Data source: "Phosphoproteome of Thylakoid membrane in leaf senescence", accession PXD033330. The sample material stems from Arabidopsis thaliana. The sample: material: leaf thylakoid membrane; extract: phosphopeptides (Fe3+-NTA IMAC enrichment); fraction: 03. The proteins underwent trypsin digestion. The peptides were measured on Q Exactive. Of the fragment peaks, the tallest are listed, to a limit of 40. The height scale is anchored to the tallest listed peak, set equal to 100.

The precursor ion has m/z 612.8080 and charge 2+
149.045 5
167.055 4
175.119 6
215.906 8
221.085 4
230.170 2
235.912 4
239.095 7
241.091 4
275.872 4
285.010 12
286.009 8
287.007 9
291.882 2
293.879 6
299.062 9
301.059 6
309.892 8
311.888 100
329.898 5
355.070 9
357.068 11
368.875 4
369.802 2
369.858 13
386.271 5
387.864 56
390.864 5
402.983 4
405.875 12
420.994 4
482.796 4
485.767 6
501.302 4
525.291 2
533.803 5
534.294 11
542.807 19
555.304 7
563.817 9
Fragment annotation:
mz,ion
175.119,y1
230.170,tag ion
386.271,b1
501.302,b2
563.817,parent-H3PO4(2+)
Likeliest peptide: (tmt)-RDRS(ph)PER
Reliability: high, 90%
Modified residues: a TMT 6/10/11-plex tag on the N-terminus and phosphorylation on S4
Calculated mass: 1223.5975 Da
Backbone bonds with an ion: 3 of 6
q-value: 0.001
Precursor neutral mass: 1223.601 Da